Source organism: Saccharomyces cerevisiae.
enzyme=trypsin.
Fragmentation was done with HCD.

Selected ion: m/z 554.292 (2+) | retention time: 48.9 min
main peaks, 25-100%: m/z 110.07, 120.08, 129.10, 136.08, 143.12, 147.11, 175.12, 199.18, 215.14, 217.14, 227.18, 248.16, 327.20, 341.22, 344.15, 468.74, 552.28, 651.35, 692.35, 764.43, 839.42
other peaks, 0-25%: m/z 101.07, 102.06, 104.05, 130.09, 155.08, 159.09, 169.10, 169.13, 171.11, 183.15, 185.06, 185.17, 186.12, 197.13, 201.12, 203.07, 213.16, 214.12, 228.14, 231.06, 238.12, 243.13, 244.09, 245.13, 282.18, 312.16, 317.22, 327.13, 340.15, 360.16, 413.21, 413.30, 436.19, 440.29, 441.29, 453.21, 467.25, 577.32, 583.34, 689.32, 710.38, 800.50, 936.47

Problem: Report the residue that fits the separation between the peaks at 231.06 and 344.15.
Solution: A difference of 113.09 is observed; it matches leucine or isoleucine (L/I), residue mass 113.08.

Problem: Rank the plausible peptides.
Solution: {"DDILVVYDR": "confident, 99%"}

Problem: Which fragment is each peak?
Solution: 136.08: immonium Y, 175.12: y(1), 203.07: a(2), 231.06: b(2), 344.15: b(3), 436.19: y(3)-NH3, 453.21: y(3), 552.28: y(4), 651.35: y(5), 764.43: y(6)

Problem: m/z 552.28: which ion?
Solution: m/z 552.28 is identified as y(4), representing the last 4 residues (VYDR), charge 1+.